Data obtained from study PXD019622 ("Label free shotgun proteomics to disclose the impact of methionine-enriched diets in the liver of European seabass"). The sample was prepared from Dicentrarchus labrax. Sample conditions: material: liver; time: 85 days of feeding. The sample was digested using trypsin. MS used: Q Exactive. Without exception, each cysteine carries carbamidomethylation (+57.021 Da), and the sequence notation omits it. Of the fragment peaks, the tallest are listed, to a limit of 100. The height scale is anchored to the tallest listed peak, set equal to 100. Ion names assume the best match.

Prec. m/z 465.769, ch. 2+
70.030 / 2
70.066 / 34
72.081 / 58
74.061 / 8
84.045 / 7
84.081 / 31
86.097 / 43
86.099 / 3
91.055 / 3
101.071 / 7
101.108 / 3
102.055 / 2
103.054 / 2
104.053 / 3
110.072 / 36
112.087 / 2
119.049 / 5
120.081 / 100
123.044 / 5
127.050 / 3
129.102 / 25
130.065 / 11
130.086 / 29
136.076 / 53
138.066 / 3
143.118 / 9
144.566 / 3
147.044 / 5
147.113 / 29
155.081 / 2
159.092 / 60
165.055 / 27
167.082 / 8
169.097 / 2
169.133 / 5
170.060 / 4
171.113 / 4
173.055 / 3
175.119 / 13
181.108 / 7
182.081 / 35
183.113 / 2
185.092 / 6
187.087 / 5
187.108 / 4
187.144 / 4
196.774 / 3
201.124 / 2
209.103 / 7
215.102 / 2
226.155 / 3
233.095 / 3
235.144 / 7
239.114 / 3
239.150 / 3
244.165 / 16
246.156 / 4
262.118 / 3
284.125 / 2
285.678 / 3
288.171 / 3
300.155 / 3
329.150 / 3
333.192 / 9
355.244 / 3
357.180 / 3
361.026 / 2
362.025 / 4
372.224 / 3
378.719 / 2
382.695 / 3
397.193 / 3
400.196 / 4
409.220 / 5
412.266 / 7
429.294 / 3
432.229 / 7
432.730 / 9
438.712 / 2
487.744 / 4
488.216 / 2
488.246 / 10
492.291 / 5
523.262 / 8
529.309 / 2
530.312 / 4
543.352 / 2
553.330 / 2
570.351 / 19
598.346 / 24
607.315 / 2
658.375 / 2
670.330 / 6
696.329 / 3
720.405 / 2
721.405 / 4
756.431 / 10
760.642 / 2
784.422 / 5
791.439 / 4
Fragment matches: y1+ = 147.113; y2+ = 333.192; b3+ = 355.244; b4+ = 412.266; b5+ = 598.346; b6+ = 784.422; y1-H2O+ = 129.102; y1-NH3+ = 130.086; b2-NH3+ = 239.150; a5+ = 570.351; a6+ = 756.431; immonium V = 72.081; immonium K-NH3 = 84.081; immonium K = 101.108; immonium R-NH3 = 112.087; immonium W = 159.092
Proposed peptides:
  RVVGWWK 0.75
  something else 0.25